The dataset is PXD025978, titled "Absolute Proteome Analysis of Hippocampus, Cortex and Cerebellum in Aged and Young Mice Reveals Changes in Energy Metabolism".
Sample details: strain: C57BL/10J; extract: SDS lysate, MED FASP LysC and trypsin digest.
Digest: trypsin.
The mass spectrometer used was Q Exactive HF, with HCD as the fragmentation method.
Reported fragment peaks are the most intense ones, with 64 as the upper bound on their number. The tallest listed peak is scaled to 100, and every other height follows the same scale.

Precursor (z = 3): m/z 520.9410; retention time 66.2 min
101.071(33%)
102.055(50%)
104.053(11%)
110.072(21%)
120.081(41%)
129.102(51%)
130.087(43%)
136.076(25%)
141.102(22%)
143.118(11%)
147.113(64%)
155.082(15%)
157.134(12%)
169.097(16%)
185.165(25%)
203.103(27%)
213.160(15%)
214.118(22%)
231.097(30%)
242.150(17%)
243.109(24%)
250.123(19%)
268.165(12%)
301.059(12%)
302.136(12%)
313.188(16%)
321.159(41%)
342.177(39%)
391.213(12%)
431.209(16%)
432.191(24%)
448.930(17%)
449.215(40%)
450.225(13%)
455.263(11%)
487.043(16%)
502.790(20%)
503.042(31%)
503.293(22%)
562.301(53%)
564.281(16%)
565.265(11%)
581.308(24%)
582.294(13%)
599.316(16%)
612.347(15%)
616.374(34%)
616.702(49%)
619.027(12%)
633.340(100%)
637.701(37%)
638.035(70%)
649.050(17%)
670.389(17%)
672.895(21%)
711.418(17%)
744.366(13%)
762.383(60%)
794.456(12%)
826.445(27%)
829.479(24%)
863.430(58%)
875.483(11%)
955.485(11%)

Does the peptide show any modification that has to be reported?
Negative.

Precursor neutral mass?
Subtract 1.00728 from the m/z and multiply the result by 3: 1559.801 Da.

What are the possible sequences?
VNQIGSVTEAIQACK (confidence 99%)

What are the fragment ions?
101.071 [immonium Q], 102.055 [immonium E], 129.102 [y1-H2O], 130.087 [y1-NH3], 147.113 [y1], 214.118 [b2], 250.123 [y2], 302.136 [internal TEA], 313.188 [internal AIQ], 321.159 [y3], 342.177 [b3], 431.209 [y4-H2O], 432.191 [y4-NH3], 449.215 [y4], 455.263 [b4], 562.301 [y5], 581.308 [b6-H2O], 582.294 [b6-NH3], 599.316 [b6], 633.340 [y6], 744.366 [y7-H2O], 762.383 [y7], 863.430 [y8]

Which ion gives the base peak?
The ion at m/z 633.340 is y6, corresponding to the last 6 residues (AIQACK), charge 1+.

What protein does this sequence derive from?
Gamma-enolase (Eno2, P17183), residues 344 to 358.